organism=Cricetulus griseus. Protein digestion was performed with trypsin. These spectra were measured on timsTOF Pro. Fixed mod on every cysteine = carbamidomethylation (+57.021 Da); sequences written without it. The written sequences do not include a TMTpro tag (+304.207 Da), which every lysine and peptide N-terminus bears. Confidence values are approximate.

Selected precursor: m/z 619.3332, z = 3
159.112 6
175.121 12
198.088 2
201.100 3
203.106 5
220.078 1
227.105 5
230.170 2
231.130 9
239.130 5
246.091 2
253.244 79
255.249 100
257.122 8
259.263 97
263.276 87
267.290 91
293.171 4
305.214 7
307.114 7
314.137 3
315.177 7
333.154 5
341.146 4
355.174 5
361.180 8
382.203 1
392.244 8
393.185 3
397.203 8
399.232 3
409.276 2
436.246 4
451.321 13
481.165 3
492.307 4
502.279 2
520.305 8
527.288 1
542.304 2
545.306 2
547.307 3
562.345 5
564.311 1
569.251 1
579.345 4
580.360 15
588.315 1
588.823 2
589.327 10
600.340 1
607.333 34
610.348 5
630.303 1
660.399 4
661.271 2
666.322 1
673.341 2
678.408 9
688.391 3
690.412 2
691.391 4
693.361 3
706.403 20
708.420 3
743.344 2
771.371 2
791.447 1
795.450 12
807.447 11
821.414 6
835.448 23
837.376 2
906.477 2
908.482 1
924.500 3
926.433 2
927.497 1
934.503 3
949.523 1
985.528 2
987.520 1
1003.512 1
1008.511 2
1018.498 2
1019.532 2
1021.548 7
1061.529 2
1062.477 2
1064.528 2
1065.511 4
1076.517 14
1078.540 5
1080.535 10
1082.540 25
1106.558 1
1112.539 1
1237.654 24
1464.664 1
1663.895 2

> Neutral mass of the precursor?
That works out to 1854.978 Da: (m/z − 1.00728) × 3.

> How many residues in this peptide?
It contains 11 residues.

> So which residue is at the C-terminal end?
Lysine, K.

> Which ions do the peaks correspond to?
{"305.214": "cleaved tag", "392.244": "b_1", "451.321": "y_1", "492.307": "a_2", "502.279": "y_6-H2O++", "520.305": "b_2", "562.345": "y_2-H2O", "579.345": "a_3", "580.360": "y_2", "589.327": "b_3-H2O", "607.333": "b_3", "678.408": "a_4", "688.391": "b_4-H2O", "690.412": "y_3-H2O", "691.391": "y_3-NH3", "706.403": "b_4", "708.420": "y_3", "795.450": "y_4", "807.447": "a_5", "835.448": "b_5", "906.477": "y_5-H2O", "924.500": "y_5", "1021.548": "y_6", "1061.529": "b_7"}

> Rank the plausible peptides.
- SQSVEPESQEK, 0.99